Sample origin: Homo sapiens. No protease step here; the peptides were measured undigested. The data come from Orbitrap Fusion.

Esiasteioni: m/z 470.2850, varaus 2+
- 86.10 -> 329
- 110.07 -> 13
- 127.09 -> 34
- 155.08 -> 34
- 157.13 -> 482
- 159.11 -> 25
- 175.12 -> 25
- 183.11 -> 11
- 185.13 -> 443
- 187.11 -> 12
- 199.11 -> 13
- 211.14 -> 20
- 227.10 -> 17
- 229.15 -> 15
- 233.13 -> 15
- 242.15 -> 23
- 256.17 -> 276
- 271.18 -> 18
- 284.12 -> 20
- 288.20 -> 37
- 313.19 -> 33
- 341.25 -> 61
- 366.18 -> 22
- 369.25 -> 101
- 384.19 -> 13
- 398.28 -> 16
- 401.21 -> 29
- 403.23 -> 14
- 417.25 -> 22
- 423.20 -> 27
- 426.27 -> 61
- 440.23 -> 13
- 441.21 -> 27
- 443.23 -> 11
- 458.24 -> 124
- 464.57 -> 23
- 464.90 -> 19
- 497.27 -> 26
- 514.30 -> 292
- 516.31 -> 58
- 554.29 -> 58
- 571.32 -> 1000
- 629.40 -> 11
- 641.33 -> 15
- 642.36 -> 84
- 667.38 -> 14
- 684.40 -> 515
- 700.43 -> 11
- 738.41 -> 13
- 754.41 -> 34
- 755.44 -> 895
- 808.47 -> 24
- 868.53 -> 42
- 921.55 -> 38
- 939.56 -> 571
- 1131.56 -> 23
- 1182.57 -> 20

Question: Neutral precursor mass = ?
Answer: From (m/z − 1.00728) × 2 we get 938.555 Da.

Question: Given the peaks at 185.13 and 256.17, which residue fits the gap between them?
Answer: Gap 71.04: alanine (A), residue mass 71.04.

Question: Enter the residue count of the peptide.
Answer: The peptide has 9 residues.

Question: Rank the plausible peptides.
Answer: ALALGPERL
ID confidence: very strong

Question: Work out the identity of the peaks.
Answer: immonium L/I at 86.10; internal GP-CO at 127.09; internal GP at 155.08; a2 at 157.13; b2 at 185.13; internal PE-CO at 199.11; internal PE at 227.10; internal ALG at 242.15; b3 at 256.17; y2-NH3 at 271.18; internal GPE at 284.12; y2 at 288.20; a4 at 341.25; b4 at 369.25; a5 at 398.28; y3 at 417.25; b5 at 426.27; internal GPER at 440.23; y4-NH3 at 497.27; y4 at 514.30; y5-NH3 at 554.29; y5 at 571.32; y6-NH3 at 667.38; y6 at 684.40; y7-NH3 at 738.41; y7 at 755.44; b8 at 808.47; y8 at 868.53; precursor at 939.56

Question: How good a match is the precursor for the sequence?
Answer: From the calculated m/z, 470.2847, an error of +0.6 ppm follows.

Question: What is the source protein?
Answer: Neutral amino acid transporter B(0) (SLC1A5, Q15758), residues 78 to 86.